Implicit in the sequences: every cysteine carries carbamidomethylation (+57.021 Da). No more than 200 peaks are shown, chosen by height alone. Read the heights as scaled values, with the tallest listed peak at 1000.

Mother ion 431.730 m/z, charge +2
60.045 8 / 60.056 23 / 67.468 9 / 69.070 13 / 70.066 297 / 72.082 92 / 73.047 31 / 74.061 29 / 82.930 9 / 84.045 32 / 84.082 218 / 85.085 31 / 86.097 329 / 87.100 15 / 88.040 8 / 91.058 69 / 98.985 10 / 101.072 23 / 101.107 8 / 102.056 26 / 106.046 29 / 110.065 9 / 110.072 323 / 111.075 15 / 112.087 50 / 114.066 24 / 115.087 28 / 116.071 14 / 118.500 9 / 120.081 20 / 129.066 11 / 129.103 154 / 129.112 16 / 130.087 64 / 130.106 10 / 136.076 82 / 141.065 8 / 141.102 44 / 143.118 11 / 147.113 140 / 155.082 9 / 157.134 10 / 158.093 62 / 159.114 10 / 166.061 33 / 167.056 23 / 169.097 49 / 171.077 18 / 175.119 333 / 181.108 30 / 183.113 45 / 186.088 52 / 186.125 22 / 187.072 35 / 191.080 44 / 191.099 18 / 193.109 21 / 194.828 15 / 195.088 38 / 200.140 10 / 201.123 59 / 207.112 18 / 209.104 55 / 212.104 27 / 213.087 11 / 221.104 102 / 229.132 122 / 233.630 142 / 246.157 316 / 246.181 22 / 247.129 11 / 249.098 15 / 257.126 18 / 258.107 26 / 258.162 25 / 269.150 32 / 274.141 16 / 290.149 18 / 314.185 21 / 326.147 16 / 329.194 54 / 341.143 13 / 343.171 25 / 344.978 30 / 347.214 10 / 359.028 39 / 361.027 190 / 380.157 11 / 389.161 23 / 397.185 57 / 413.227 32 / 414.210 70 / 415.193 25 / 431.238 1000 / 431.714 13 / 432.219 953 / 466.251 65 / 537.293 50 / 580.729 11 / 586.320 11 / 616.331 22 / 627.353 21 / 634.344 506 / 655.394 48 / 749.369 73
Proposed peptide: IDPAHGPR
ID confidence: 0.99
Mods: none; Formula: C37H59N13O11; Monoisotopic mass: 861.4457 Da; From protein: Secreted protein (SRIMR7_01105, A0ABY3YTU1); Location: 122-129; Measured neutral mass: 861.445 Da
Matched peaks:
mz,ion
175.119,y1
329.194,y3
466.251,y4
233.630,y4 2+
537.293,y5
269.150,y5 2+
634.344,y6
749.369,y7
158.093,y1-NH3
201.123,a2
141.102,int PA-CO
155.082,int GP
169.097,int PA
181.108,int AH-CO
195.088,int HG
209.104,int AH
213.087,int DP
70.066,P immonium
86.097,L/I immonium
88.040,D immonium
110.072,H immonium
112.087,R-NH3 immonium
87.100,L/I immonium 13C
111.075,H immonium 13C

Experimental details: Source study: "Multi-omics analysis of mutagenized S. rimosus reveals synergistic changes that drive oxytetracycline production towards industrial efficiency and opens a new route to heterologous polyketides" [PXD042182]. The sample was prepared from Streptomyces rimosus subsp. rimosus. Conditions of this sample: material: cells. Cleavage enzyme: trypsin. Source instrument: Q Exactive HF. Multiply charged fragments may be listed at their singly charged m/z, since the data were charge-deconvoluted.